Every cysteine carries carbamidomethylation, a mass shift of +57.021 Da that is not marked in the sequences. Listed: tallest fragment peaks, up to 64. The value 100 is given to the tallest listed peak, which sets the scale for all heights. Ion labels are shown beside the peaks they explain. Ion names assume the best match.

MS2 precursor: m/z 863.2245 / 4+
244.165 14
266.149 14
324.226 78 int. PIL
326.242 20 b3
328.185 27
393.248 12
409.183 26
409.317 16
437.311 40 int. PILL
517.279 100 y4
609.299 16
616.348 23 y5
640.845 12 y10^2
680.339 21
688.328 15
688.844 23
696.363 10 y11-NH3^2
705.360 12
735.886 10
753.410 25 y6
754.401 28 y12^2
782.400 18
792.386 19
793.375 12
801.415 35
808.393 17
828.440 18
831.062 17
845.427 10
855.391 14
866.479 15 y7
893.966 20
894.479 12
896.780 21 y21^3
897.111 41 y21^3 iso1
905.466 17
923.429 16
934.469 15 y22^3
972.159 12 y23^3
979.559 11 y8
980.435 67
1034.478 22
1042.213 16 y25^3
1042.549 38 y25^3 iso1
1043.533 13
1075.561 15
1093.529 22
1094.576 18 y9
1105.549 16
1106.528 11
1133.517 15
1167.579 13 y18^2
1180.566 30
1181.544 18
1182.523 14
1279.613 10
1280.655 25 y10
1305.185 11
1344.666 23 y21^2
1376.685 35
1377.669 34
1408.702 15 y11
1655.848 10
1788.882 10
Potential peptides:
1. LLVPILLPEKCYDQLFVQWDLLHVPCLK [99%]
Formula: C164H257N37O40S2
Monoisotopic mass: 3448.8655 Da
Precursor error: +1.0 ppm
Share of listed intensity explained: 43%
Bonds covered: 14 of 27
Protein's organism: Homo sapiens
Observed mass: 3448.869 Da

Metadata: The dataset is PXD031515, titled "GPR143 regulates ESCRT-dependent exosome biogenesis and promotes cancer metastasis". Source species: Homo sapiens. Recorded on Q Exactive.